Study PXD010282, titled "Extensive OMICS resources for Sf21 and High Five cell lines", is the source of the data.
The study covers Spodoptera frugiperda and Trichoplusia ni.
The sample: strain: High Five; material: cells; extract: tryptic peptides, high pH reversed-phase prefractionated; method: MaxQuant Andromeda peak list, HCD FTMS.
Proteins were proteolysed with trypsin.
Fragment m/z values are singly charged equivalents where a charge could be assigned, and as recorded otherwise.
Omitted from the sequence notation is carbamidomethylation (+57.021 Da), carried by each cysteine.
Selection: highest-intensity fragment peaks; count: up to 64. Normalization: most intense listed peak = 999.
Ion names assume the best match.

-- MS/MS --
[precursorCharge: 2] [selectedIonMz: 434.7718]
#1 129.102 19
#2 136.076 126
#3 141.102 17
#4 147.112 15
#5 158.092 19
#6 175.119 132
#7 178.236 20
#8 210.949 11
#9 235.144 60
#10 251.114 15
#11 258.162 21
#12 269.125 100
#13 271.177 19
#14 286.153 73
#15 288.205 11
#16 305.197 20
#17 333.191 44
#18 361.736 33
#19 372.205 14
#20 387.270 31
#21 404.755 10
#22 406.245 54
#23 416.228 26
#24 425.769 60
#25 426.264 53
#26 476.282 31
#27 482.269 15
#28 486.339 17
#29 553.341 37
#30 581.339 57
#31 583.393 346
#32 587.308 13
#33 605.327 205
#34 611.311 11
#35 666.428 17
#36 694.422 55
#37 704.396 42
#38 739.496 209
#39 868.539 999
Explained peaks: y1 +R (175.119), y2 +L (288.205), y3 +V (387.270), y4 +V (486.339), y5 +P (583.393), y6 +R (739.496), b2 +ER (286.153), b4 +PV (482.269), b5 +V (581.339), b6 +L (694.422), y1-NH3 (158.092), y2-NH3 (271.177), y6-NH3^2 (361.736), b2-NH3 (269.125), a5 (553.341), a6 (666.428), precursor-H2O^2 (425.769), precursor-NH3^2 (426.264), precursor (868.539)
Best hit: ERPVVLR - 0.99
Modified residues: none
Calculated monoisotopic mass: 867.5290 Da
Mass error: +0.0 ppm
Intensity explained: 75%
Cleavages seen: 6 of 6
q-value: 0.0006
Observed mass: 867.529 Da
Stretches of unproven order: none